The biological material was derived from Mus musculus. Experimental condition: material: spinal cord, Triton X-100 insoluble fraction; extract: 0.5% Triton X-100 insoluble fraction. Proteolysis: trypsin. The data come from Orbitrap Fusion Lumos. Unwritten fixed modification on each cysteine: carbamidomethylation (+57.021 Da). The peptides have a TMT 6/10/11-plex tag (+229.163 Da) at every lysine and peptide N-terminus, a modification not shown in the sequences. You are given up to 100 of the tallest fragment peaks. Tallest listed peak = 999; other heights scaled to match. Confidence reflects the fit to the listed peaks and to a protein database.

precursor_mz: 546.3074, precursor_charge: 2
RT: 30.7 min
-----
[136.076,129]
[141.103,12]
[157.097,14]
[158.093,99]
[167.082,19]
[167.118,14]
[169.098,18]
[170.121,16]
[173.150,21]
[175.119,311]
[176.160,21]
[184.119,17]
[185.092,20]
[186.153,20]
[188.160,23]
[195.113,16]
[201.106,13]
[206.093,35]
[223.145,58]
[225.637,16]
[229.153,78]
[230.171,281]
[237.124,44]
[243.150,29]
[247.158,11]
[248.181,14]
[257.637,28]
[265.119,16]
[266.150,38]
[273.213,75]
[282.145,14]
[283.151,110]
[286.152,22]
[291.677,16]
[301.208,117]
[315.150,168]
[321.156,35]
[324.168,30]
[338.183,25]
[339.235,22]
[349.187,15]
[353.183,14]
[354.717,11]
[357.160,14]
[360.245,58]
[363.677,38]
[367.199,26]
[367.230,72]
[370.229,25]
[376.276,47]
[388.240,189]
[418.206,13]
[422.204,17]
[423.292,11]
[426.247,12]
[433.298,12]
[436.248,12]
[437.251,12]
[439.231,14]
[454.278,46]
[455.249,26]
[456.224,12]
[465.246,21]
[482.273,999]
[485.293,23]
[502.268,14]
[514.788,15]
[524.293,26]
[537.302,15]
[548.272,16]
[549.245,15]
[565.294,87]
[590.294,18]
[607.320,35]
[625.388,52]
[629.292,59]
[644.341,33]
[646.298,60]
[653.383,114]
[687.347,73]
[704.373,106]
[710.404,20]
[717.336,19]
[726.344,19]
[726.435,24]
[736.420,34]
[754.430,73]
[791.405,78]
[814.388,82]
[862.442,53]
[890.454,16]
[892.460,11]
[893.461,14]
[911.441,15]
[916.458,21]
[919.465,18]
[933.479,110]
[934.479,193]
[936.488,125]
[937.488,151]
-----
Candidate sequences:
1. ASPPATYR, 99%
Theoretical neutral mass: 1090.5974 Da; Precursor error: +2.6 ppm; Share of listed intensity explained: 38%; Bonds covered: 6 of 7; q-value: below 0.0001; From protein: Contactin-2 (Cntn2, Q61330); Observed mass: 1090.600 Da; Residues the ladder does not order: P4-A5
Annotated peaks: 175.119 = y1 | 230.171 = intact tag | 388.240 = b2 | 136.076 = Imm-Y | 301.208 = b1 | 653.383 = b5 | 704.373 = y6 | 158.093 = y1-NH3 | 791.405 = y7 | 273.213 = a1 | 687.347 = y6-NH3 | 754.430 = b6 | 360.245 = a2 | 625.388 = a5 | 266.150 = int. PPA | 321.156 = y2-NH3 | 607.320 = y5 | 736.420 = b6-H2O | 367.199 = int. PPAT | 370.229 = b2-H2O | 338.183 = y2 | 726.435 = a6 | 485.293 = b3 | 590.294 = y5-NH3 | 422.204 = y3-NH3 | 537.302 = p-H2O(2+) | 353.183 = int. SPPA | 439.231 = y3 | 282.145 = int. SPP
Apparently also in the isolation window: HM(+15.99)DPPPAPMQDR [z=3] - 418.206 = y3 | 549.245 = y4 | 629.292 = b3 | 646.298 = y5 | 717.336 = y6 | 726.344 = b4 | 814.388 = y7 | 911.441 = y8